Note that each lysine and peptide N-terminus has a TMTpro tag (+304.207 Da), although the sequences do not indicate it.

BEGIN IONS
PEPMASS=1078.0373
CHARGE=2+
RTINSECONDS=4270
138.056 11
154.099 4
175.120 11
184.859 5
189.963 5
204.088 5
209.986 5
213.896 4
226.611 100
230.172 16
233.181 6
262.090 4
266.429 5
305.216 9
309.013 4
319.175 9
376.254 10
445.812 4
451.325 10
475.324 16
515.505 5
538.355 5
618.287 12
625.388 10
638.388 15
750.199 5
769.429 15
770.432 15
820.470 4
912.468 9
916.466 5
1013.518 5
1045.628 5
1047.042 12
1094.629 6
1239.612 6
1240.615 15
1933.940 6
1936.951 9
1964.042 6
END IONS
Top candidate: AVYMM[Oxidation]PTEGDDSSK (98%)
Mods: oxidation on M5 | Theoretical neutral mass: 2154.0470 Da | Matched intensity: 28% | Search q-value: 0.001 | Taxon: Mus musculus | Observed mass: 2154.060 Da | Order not fixed by the main ion series: T7-E8, G9-D11
What each peak is: whole tag = 305.216; b1 = 376.254; y1 = 451.325; b2 = 475.324; y2 = 538.355; y3 = 625.388; b3 = 638.388; b4 = 769.429; y6 = 912.468; b5 = 916.466; b6 = 1013.518; y9 = 1239.612

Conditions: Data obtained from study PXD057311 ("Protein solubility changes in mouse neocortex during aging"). Sample source (organism): Mus musculus. Sample conditions: run type: fraction series; material: neocortex; fraction: basic pH fraction 64. The protease here was trypsin. How were the spectra acquired? On Orbitrap Exploris 480, using HCD.